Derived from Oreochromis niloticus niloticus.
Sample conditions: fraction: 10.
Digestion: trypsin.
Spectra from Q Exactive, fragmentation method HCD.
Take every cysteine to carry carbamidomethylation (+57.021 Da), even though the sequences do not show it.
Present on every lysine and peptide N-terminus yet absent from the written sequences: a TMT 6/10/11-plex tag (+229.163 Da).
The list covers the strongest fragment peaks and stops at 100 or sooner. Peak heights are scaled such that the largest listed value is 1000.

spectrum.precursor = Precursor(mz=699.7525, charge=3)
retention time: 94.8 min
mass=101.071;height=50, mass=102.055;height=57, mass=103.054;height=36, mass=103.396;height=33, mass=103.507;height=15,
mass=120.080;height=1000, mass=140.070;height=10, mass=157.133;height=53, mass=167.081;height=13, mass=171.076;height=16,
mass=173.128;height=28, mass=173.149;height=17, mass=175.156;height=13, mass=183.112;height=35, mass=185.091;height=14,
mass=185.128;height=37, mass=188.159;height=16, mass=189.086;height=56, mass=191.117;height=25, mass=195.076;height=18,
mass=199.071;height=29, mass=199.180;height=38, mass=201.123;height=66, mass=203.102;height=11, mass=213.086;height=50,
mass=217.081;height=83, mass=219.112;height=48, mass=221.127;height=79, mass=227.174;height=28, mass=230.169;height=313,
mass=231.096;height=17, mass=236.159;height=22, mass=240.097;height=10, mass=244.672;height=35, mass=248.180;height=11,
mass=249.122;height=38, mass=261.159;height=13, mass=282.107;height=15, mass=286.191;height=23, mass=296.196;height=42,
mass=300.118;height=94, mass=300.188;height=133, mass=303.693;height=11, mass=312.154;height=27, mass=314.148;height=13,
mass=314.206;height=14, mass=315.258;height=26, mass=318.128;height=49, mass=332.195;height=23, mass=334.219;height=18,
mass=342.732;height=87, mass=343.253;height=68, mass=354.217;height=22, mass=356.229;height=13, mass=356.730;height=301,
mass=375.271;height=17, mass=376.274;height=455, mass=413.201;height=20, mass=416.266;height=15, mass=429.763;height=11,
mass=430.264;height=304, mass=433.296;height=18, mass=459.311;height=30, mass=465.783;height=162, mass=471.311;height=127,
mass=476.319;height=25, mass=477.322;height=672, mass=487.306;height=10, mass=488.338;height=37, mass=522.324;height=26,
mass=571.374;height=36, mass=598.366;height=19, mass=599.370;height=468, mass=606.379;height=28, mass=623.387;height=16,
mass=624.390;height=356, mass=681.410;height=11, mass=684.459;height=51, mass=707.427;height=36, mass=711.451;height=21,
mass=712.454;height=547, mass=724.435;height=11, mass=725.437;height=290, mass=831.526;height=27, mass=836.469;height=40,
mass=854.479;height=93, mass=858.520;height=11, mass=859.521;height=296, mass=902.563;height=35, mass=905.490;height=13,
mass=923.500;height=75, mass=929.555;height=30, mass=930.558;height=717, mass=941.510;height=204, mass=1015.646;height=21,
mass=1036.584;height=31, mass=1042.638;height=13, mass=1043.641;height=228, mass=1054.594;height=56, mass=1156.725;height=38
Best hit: LQQIFAILSETFTK
Estimated probability: 99%
Modifications: only the fixed ones
Calculated mass: 2096.2287 Da
Precursor error: +3.3 ppm
Cleavages seen: 13 of 13
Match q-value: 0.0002
Observed mass: 2096.236 Da
Residues the ladder does not order: none
Assignments: 120.080 imm F | 930.558 b(6) | 477.322 y(2) | 712.454 b(4) | 599.370 b(3) | 376.274 y(1) | 624.390 y(3) | 230.169 cleaved tag | 859.521 b(5) | 725.437 y(4) | 1043.641 b(7) | 941.510 y(6) | 471.311 b(2) | 300.118 internal SET-H2O | 854.479 y(5) | 217.081 internal SE | 221.127 internal TF-CO | 923.500 y(6)-H2O | 343.253 b(1) | 201.123 internal LS | 102.055 imm E | 189.086 internal SE-CO | 1054.594 y(7) | 157.133 internal AI-CO | 684.459 a(4) | 213.086 internal ET-H2O | 101.071 imm Q | 318.128 internal SET | 219.112 internal FA | 296.196 internal ILS-H2O | 836.469 y(5)-H2O | 1156.725 b(8) | 199.180 internal IL-CO | 249.122 internal TF | 185.128 internal AI | 571.374 a(3) | 707.427 y(4)-H2O | 902.563 a(6) | 183.112 internal LS-H2O | 1036.584 y(7)-H2O | 459.311 y(2)-H2O | 199.071 internal SE-H2O | 173.128 internal LS-CO | 227.174 internal IL | 606.379 y(3)-H2O | 831.526 a(5) | 315.258 a(1) | 191.117 internal FA-CO | 332.195 internal IFA | 354.217 y(4)-H2O^2 | 1015.646 a(7) | 231.096 internal ET | 314.206 internal ILS | 261.159 internal IF | 303.693 y(3)-H2O^2 | 203.102 internal ET-CO